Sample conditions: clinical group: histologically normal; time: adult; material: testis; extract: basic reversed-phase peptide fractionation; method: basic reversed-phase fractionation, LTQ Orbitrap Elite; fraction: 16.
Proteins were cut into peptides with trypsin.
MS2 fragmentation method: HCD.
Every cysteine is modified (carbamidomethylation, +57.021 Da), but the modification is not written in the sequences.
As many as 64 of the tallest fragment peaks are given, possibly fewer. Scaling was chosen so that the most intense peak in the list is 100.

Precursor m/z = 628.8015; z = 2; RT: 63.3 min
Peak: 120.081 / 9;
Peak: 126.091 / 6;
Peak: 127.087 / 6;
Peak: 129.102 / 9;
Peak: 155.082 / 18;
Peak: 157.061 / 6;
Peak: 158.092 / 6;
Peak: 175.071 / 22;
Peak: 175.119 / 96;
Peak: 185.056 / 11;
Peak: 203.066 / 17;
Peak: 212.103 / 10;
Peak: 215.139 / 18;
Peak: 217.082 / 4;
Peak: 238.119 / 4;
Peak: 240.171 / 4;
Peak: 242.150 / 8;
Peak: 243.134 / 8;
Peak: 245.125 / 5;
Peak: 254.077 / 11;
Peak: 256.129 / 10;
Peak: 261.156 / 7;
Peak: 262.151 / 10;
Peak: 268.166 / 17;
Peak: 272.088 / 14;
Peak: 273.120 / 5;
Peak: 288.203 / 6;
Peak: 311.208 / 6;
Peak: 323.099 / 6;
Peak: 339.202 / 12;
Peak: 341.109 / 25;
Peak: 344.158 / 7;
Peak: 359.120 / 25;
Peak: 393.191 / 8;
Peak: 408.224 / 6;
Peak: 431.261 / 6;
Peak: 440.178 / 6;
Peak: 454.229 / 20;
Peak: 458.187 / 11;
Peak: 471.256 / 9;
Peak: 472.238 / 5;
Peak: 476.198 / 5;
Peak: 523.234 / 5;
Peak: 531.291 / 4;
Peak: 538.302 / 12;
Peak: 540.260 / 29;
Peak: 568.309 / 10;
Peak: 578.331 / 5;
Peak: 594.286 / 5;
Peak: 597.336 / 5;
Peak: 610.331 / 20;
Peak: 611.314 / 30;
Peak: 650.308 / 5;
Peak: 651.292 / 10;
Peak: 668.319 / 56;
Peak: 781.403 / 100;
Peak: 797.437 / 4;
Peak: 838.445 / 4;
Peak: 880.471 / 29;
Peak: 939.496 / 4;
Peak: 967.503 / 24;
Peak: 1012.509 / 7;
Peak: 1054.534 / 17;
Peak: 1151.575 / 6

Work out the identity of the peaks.
y6 (781.403) | y1 (175.119) | y5 (668.319) | y4 (540.260) | y7 (880.471) | b4-H2O (359.120) | y8 (967.503) | a2 (175.071) | b2 (203.066) | y9 (1054.534) | b3-H2O (272.088) | b5-H2O (458.187) | b2-H2O (185.056) | y2 (262.151) | y5-NH3 (651.292) | imm. F (120.081) | y3 (393.191) | IQ internal (242.150) | y1-NH3 (158.092) | b5 (476.198) | y2-NH3 (245.125) | y5-H2O (650.308) | y4-NH3 (523.234)

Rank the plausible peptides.
DSSSVIQFMSR
Confidence: 99%

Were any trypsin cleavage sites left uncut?
There are none.

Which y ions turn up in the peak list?
y1, y2, y3, y4, y5, y6, y7, y8 and y9.